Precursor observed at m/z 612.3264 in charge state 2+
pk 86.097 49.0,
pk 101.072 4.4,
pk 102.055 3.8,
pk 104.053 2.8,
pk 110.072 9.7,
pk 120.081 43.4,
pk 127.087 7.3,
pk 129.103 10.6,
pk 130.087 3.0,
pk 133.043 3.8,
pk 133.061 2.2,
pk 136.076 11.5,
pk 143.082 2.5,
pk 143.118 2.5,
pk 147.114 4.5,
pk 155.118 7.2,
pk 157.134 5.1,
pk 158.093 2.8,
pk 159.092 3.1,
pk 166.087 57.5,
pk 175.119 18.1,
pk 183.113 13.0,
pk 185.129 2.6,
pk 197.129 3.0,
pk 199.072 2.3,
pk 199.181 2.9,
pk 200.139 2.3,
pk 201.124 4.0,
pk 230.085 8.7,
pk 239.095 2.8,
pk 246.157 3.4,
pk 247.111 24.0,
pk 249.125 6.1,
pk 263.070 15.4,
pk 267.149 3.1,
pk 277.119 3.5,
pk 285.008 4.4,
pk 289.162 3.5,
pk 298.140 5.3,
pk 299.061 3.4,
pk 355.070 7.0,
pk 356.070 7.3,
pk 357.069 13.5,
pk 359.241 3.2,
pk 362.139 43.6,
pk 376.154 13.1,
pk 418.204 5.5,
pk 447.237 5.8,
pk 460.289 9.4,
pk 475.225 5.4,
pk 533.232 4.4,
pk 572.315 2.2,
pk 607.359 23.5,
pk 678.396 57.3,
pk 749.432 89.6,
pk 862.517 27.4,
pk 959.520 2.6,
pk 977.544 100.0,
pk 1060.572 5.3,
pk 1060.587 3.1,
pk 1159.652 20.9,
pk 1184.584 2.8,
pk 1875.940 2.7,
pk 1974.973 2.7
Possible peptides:
- VM(+15.99)DLAAFTLAR - secure
Formula: C54H90N14O16S; Calculated mass: 1222.6380 Da; Error: +0.2 ppm; Explained intensity: 69%; Organism: Enterobacter cloacae; Neutral mass: 1222.638 Da
Peak assignments:
m/z 86.097: Imm-L/I
m/z 104.053: Imm-M
m/z 120.081: Imm-F
m/z 143.082: internal AA
m/z 157.134: internal LA-CO
m/z 158.093: y1-NH3+
m/z 175.119: y1+
m/z 183.113: b2-CH4SO+
m/z 185.129: internal LA
m/z 246.157: y2+
m/z 247.111: b2+
m/z 249.125: internal FT
m/z 263.070: internal M(+15.99)D
m/z 298.140: b3-CH4SO+
m/z 359.241: y3+
m/z 362.139: b3+
m/z 376.154: internal M(+15.99)DL
m/z 460.289: y4+
m/z 475.225: b4+
m/z 607.359: y5+
m/z 678.396: y6+
m/z 749.432: y7+
m/z 862.517: y8+
m/z 977.544: y9+
m/z 1060.587: y10-CH4SO+

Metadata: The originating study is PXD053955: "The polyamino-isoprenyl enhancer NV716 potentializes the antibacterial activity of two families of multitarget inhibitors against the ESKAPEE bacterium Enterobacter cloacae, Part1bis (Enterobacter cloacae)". This one is from Enterobacter cloacae. Sample conditions: strain: ATCC 23355; material: cell lysate; extract: streptavidin enrichment of click-labelled proteins. Cleavage enzyme: trypsin. The data come from Q Exactive Plus. Where isotope peaks gave a fragment's charge, it was converted to its singly charged m/z.